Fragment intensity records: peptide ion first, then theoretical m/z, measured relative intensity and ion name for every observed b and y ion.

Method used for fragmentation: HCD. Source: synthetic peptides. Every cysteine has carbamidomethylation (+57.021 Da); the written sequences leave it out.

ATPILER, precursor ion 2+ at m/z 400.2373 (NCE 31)
(314.195,1000) [y5++],
(627.382,776) [y5+],
(417.246,700) [y3+],
(530.330,398) [y4+],
(175.119,217) [y1+],
(173.092,198) [b2+],
(304.162,58) [y2+],
(364.719,13) [y6++],
(270.145,10) [b3+]

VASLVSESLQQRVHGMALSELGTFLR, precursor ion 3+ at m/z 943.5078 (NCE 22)
(1180.113,1000) [y21++],
(767.920,901) [b14++],
(954.012,761) [b18++],
(861.951,680) [b16++],
(922.499,621) [y8+],
(1072.076,556) [y19++],
(897.470,530) [b17++],
(371.229,525) [b4+],
(1229.647,415) [y22++],
(1294.682,382) [y12+],
(716.374,377) [y13++],
(175.119,356) [y1+],
(972.018,341) [y17++],
(470.297,311) [b5+],
(1035.583,299) [y9+],
(1136.597,296) [y20++],
(907.988,254) [y16++],
(1062.049,215) [b20++],
(593.341,206) [y5+],
(258.145,198) [b3+],
(686.372,179) [b7+],
(1142.605,175) [b11+],
(796.431,159) [b15++],
(171.113,138) [b2+]

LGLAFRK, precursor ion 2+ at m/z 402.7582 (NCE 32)
(691.425,1000) [y6+],
(521.319,735) [y4+],
(634.404,266) [y5+],
(450.282,224) [y3+],
(171.113,187) [b2+],
(346.216,182) [y6++],
(317.705,129) [y5++],
(261.163,53) [y4++],
(284.197,51) [b3+],
(303.214,29) [y2+],
(147.113,27) [y1+],
(658.404,8) [b6+]

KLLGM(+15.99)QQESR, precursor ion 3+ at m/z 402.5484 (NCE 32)
(391.194,1000) [y3+],
(262.151,977) [y2+],
(412.292,679) [b4+],
(519.252,496) [y4+],
(175.119,327) [y1+],
(647.311,241) [y5+],
(355.270,231) [b3+],
(559.327,121) [b5+],
(242.186,116) [b2+],
(280.167,76) [b5++],
(687.386,56) [b6+],
(851.368,35) [y7+],
(344.197,23) [b6++],
(397.677,19) [y6++],
(324.159,12) [y5++]

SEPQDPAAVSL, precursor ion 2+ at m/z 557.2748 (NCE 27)
(557.329,1000) [y6+],
(219.134,783) [y2+],
(895.416,272) [b9+],
(796.347,265) [b8+],
(132.102,245) [y1+],
(217.082,137) [b2+],
(897.468,88) [y9+],
(318.202,62) [y3+],
(725.310,45) [b7+]

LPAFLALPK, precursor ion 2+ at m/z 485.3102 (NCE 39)
(244.166,1000) [y2+],
(428.768,272) [y8++],
(759.476,259) [y7+],
(688.439,253) [y6+],
(429.250,196) [b4+],
(147.113,191) [y1+],
(211.144,162) [b2+],
(357.250,118) [y3+],
(613.371,114) [b6+],
(428.287,97) [y4+],
(541.371,95) [y5+],
(282.181,64) [b3+],
(856.529,55) [y8+],
(542.334,12) [b5+]

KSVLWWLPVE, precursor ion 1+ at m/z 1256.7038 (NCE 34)
(913.529,1000) [b7+],
(800.445,553) [b6+],
(614.366,435) [b5+],
(344.182,326) [y3+],
(428.287,213) [b4+],
(457.266,113) [y4+],
(315.203,58) [b3+],
(247.129,41) [y2+],
(1109.651,36) [b9+]

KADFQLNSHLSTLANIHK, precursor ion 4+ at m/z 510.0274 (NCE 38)
(284.172,1000) [y2+],
(582.336,730) [y5+],
(266.161,611) [y7+++],
(521.259,521) [b9++],
(511.299,426) [y4+],
(315.166,303) [b3+],
(462.235,270) [b4+],
(397.256,224) [y3+],
(577.801,209) [b10++],
(147.113,204) [y1+],
(883.500,202) [y8+],
(621.317,195) [b11++],
(904.452,191) [b8+],
(590.293,183) [b5+],
(200.139,138) [b2+],
(695.420,125) [y6+],
(996.584,115) [y9+],
(1041.511,108) [b9+],
(703.377,92) [b6+],
(796.468,83) [y7+],
(567.325,75) [y10++],
(291.672,74) [y5++],
(671.841,65) [b12++],
(817.420,60) [b7+],
(610.841,43) [y11++],
(724.404,41) [y13++],
(452.730,17) [b8++],
(295.650,16) [b5++],
(256.153,13) [y4++],
(199.132,9) [y3++]

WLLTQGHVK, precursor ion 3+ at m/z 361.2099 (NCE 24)
(669.368,1000) [y6+],
(440.262,452) [y4+],
(568.320,414) [y5+],
(335.188,285) [y6++],
(391.730,268) [y7++],
(147.113,176) [y1+],
(246.181,156) [y2+],
(782.452,152) [y7+],
(448.272,131) [y8++],
(300.171,111) [b2+],
(514.302,71) [b4+],
(383.240,59) [y3+],
(220.634,37) [y4++],
(284.664,33) [y5++],
(192.124,32) [y3++]

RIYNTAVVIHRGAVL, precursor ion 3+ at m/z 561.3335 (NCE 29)
(719.383,1000) [b6+],
(652.389,908) [y6+],
(765.473,860) [y7+],
(818.452,756) [b7+],
(864.541,708) [y8+],
(648.346,448) [b5+],
(360.195,352) [b6++],
(917.520,347) [b8+],
(432.774,302) [y8++],
(383.240,285) [y7++],
(726.415,278) [b13++],
(963.610,258) [y9+],
(775.949,240) [b14++],
(326.698,227) [y6++],
(324.677,222) [b5++],
(409.730,215) [b7++],
(515.330,198) [y5+],
(482.309,182) [y9++],
(547.299,175) [b4+],
(132.102,150) [y1+],
(231.170,91) [y2+],
(459.264,86) [b8++],
(662.386,68) [b11++],
(1030.604,64) [b9+],
(1034.647,39) [y10+],
(517.827,37) [y10++],
(584.335,30) [b10++],
(270.192,22) [b2+],
(690.897,20) [b12++],
(274.153,18) [b4++],
(515.806,14) [b9++],
(568.351,10) [y11++],
(706.904,6) [y13++]

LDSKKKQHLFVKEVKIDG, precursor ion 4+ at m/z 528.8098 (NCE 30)
(667.049,1000) [y17+++],
(628.707,875) [y16+++],
(662.890,414) [b11++],
(191.066,297) [y2+],
(229.118,293) [b2+],
(603.696,281) [b15+++],
(660.356,269) [y6+],
(613.356,250) [b10++],
(788.451,193) [y7+],
(432.245,168) [y4+],
(641.391,155) [b16+++],
(531.314,152) [y5+],
(483.280,148) [b8++],
(394.729,145) [y7++],
(527.975,111) [b13+++],
(539.822,98) [b9++],
(556.998,90) [y14+++],
(574.340,81) [y10++],
(517.798,75) [y9++],
(414.751,72) [b7++]

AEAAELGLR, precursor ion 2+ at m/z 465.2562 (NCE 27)
(729.425,1000) [y7+],
(201.087,699) [b2+],
(658.388,386) [y6+],
(587.351,294) [y5+],
(272.124,264) [b3+],
(458.309,254) [y4+],
(345.224,214) [y3+],
(343.161,45) [b4+],
(175.119,42) [y1+],
(858.468,27) [y8+],
(472.204,21) [b5+],
(288.203,18) [y2+],
(365.216,17) [y7++],
(329.698,15) [y6++],
(429.738,8) [y8++],
(294.179,7) [y5++],
(585.288,6) [b6+],
(642.309,2) [b7+]

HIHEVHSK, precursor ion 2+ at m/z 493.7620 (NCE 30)
(736.374,1000) [y6+],
(251.150,680) [b2+],
(234.145,258) [y2+],
(371.204,180) [y3+],
(616.320,144) [b5+],
(849.458,143) [y7+],
(425.233,132) [y7++],
(470.272,116) [y4+],
(599.315,111) [y5+],
(753.379,102) [b6+],
(420.709,92) [b7++],
(368.690,81) [y6++],
(147.113,79) [y1+],
(377.193,68) [b6++],
(517.252,66) [b4+]

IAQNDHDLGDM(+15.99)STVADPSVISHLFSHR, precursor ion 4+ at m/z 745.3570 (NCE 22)
(733.381,1000) [y13++],
(782.915,590) [y14++],
(640.349,314) [y11++],
(876.955,293) [y16++],
(833.439,250) [y15++],
(613.759,248) [b11++],
(697.862,223) [y12++],
(707.799,134) [b13++],
(657.275,110) [b12++],
(932.100,101) [y25+++],
(185.128,90) [b2+],
(757.333,89) [b14++],
(907.427,74) [b8+],
(889.414,70) [y24+++],
(955.779,65) [y26+++],
(633.984,61) [y17+++],
(889.750,61) [b25+++],
(850.365,58) [b16++],
(672.327,58) [y18+++],
(691.334,55) [y19+++],
(1079.475,54) [b10+],
(540.241,53) [b10++],
(313.187,47) [b3+],
(555.962,38) [y15+++],
(851.399,37) [y23+++],
(950.473,37) [y17++],
(883.453,29) [y7+],
(792.852,29) [b15++],
(522.279,25) [y14+++],
(175.119,23) [y1+],
(454.217,18) [b8++],
(546.278,17) [y4+]